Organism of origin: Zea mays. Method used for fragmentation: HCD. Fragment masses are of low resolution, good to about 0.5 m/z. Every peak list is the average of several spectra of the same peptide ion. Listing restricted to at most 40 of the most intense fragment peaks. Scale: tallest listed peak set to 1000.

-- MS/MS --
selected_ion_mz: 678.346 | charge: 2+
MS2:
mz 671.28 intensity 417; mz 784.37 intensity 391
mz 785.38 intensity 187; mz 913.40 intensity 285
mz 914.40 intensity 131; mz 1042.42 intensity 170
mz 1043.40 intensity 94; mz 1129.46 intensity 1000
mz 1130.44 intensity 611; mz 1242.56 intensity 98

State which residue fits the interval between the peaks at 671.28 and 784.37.
Peak-to-peak difference 113.09; matches leucine or isoleucine (L/I), residue mass 113.08.

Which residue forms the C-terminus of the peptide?
It is arginine (R).

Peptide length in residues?
The peptide has 11 residues.

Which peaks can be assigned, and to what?
| m/z | ion |
|---|---|
| 671.28 | y5 |
| 784.37 | y6 +I |
| 913.40 | y7 +E |
| 1042.42 | y8 +E |
| 1129.46 | y9 +S |
| 1242.56 | y10 +L |
| 785.38 | y6 M+1 |
| 914.40 | y7 M+1 |
| 1043.40 | y8 M+1 |
| 1130.44 | y9 M+1 |

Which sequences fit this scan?
LLSEEIFDFSR
Probability: 99%
Could also be: nothing close

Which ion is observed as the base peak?
The peak at m/z 1129.46 belongs to y9, i.e. the last 9 residues (SEEIFDFSR), charge 1+.

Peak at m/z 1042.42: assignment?
At m/z 1042.42 the ion is y8, which denotes the last 8 residues (EEIFDFSR), charge 1+.